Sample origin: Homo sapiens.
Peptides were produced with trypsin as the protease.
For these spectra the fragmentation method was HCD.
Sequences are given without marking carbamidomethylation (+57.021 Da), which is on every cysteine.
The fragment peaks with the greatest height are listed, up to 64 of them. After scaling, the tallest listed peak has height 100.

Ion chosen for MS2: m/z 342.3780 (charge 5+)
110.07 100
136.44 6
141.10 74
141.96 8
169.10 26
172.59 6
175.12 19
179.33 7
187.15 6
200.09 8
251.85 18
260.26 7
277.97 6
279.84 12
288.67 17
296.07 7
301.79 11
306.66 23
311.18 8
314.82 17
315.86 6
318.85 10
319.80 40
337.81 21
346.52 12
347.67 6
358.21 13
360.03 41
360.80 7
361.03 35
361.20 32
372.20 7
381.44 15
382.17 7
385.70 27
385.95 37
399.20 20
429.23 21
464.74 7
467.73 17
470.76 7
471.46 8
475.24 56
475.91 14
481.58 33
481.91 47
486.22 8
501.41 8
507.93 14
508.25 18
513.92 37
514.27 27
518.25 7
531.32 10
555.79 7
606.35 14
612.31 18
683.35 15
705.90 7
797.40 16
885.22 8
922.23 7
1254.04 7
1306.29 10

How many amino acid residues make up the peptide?
Residues: 15.

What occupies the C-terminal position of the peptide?
Arginine, i.e. R.

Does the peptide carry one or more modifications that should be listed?
Modifications to report: none.

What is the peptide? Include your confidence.
PAPGRPPTHNAHNWR
Match confidence: 0.99
Close rivals: none close

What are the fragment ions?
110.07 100 immonium H
136.44 6 ?
141.10 74 a2
141.96 8 ?
169.10 26 b2
172.59 6 y2-17^2
175.12 19 y1
179.33 7 ?
187.15 6 ?
200.09 8 ?
251.85 18 ?
260.26 7 ?
277.97 6 ?
279.84 12 ?
288.67 17 b6^2
296.07 7 ?
301.79 11 ?
306.66 23 y4^2
311.18 8 ?
314.82 17 ?
315.86 6 ?
318.85 10 ?
319.80 40 ?
337.81 21 ?
346.52 12 ?
347.67 6 ?
358.21 13 ?
360.03 41 ?
360.80 7 ?
361.03 35 ?
361.20 32 y2
372.20 7 ?
381.44 15 ?
382.17 7 ?
385.70 27 ?
385.95 37 ?
399.20 20 y6^2
429.23 21 ?
464.74 7 ?
467.73 17 y7^2
470.76 7 ?
471.46 8 ?
475.24 56 y3
475.91 14 ?
481.58 33 y12^3
481.91 47 y12^3 iso1
486.22 8 ?
501.41 8 ?
507.93 14 ?
508.25 18 ?
513.92 37 y13^3
514.27 27 ?
518.25 7 y8^2
531.32 10 ?
555.79 7 ?
606.35 14 ?
612.31 18 y4
683.35 15 y5
705.90 7 ?
797.40 16 y14-17^2
885.22 8 ?
922.23 7 ?
1254.04 7 ?
1306.29 10 ?